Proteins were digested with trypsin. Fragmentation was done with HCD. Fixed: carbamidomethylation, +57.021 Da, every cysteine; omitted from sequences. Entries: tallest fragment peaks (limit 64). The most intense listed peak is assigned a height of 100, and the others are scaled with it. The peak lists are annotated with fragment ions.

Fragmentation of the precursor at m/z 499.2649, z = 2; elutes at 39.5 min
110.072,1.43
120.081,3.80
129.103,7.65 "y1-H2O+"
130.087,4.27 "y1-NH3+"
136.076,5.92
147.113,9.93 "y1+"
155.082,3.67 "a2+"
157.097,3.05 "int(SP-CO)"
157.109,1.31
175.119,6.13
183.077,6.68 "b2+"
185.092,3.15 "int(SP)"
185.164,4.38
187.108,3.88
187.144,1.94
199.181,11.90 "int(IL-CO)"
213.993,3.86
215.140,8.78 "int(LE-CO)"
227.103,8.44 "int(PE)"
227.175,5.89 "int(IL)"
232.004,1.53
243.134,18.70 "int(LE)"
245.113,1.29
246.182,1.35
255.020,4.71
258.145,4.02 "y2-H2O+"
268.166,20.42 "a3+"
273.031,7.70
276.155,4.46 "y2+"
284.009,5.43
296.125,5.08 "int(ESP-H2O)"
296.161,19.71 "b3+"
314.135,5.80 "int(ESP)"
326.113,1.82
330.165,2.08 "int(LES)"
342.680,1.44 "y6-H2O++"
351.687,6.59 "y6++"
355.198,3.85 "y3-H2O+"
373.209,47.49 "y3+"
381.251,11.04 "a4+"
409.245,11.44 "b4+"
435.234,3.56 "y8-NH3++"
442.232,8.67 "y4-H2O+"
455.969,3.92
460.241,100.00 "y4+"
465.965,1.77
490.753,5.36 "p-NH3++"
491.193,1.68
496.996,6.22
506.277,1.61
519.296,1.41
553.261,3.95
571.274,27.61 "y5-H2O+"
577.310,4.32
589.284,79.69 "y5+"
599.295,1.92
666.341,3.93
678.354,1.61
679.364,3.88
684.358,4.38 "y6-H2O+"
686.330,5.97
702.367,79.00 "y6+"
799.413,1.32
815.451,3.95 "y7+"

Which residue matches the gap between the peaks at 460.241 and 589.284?
They sit 129.043 apart, and that matches glutamate (E) (residue mass 129.043).

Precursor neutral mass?
996.515 Da, found by subtracting 1.00728 from the m/z and multiplying the difference by 2.

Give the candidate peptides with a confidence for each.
{"(-17.03)-QAILESPEK": "very strong, 99%"}